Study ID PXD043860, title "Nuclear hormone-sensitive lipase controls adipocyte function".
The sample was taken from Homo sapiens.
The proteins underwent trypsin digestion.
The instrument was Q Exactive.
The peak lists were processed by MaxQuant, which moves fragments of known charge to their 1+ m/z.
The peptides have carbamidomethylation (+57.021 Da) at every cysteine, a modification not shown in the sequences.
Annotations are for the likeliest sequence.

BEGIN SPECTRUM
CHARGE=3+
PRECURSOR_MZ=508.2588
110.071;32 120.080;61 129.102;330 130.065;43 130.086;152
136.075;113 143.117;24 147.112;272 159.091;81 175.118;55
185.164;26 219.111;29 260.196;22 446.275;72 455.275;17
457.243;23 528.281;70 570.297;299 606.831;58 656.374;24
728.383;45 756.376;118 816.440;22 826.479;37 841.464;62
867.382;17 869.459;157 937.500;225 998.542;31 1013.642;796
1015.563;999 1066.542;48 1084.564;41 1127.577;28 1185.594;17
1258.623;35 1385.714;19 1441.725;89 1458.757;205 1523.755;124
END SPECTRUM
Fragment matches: 147.112 = y1+ +K; 457.243 = y3+ +FY; 528.281 = y4+ +A; 656.374 = y5+ +K; 826.479 = y7+ +GL; 1084.564 = y9+ +EE; 606.831 = y10++ +K; 867.382 = b7+; 129.102 = y1-H2O+; 130.086 = y1-NH3+; 120.080 = immonium F; 136.075 = immonium Y
Leading candidate: M(ox)YKEEGLKAFYK (confidence 99%)
Modified residues: oxidation on M1; Molecular formula: C71H107N15O20S; Mass error: +0.5 ppm; Intensity explained: 24%; Observed mass: 1521.755 Da; Residues the ladder does not order: M1-Y2, G6-L7, F10-Y11